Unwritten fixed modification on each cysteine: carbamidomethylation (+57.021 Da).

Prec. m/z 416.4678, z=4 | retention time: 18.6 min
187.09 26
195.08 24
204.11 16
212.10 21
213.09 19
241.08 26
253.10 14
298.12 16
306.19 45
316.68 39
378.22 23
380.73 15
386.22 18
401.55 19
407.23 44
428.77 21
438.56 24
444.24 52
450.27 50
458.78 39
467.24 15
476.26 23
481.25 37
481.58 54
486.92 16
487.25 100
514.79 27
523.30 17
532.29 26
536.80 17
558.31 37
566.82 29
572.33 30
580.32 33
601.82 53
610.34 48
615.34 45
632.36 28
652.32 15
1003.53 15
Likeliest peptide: WQESSEKRPGFRR (confidence 90%)
Modified residues: none | Formula: C72H111N25O21 | Theoretical neutral mass: 1661.8386 Da | Error: +2.1 ppm | Matched intensity: 46% | Bond coverage: 5 of 12 | Taxon: Homo sapiens | Order not shown by the fragments: W1-E3, K7-R8, P9-R13
Fragment assignments: 632.36 = y5 | 316.68 = y5^2 | 458.78 = y7^2 | 306.19 = y7^3 | 523.30 = y8^2 | 566.82 = y9^2 | 378.22 = y9^3 | 610.34 = y10^2 | 407.23 = y10^3 | 615.34 = y5-17 | 386.22 = y6-17^2 | 450.27 = y7-17^2 | 514.79 = y8-17^2 | 558.31 = y9-17^2 | 601.82 = y10-17^2 | 298.12 = b2-17

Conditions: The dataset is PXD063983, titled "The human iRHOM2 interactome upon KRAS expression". Sample origin: Homo sapiens. Conditions of this sample: material: cells (anti-HA immunoprecipitate); genotype: HA-iRhom2 wild type; treatment: KRAS G12V expression; medium: DMEM high glucose with 10% FBS; extract: anti-HA pull-down, on-bead tryptic digest. Proteins were proteolysed with trypsin. Mass spectrometer Q Exactive, fragmentation HCD.